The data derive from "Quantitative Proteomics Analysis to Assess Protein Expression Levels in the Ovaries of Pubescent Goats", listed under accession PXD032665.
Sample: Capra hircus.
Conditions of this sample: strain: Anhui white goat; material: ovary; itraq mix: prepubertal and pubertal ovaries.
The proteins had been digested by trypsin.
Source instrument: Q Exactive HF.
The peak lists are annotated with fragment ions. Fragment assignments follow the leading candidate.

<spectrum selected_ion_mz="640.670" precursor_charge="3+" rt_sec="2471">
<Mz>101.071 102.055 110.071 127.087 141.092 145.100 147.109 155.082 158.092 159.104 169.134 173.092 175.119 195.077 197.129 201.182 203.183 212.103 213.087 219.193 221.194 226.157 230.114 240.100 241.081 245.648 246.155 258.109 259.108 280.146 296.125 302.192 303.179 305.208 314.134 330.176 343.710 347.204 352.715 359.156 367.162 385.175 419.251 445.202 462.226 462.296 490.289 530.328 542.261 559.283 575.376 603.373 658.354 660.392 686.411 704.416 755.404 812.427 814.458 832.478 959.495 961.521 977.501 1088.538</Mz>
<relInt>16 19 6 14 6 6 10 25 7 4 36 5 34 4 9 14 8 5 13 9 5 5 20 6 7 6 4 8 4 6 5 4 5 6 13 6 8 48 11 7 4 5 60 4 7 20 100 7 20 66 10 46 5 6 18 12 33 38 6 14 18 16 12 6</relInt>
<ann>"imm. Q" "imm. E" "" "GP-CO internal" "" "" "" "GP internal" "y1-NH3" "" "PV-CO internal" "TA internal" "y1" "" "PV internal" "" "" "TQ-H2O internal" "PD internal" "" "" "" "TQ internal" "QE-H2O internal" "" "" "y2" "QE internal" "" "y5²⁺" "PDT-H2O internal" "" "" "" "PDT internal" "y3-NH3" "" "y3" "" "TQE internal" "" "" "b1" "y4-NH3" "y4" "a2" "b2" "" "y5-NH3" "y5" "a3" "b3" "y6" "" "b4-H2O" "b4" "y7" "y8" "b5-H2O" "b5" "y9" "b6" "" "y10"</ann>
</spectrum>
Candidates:
  [iTRAQ8plex]-NAITQEFGPVPDTAR (confidence 99%)
Calculated monoisotopic mass: 1919.0055 Da; Matched intensity: 83%; Bonds covered: 14 of 14; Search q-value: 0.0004; Measured neutral mass: 1918.988 Da; Residues whose order the peaks leave open: none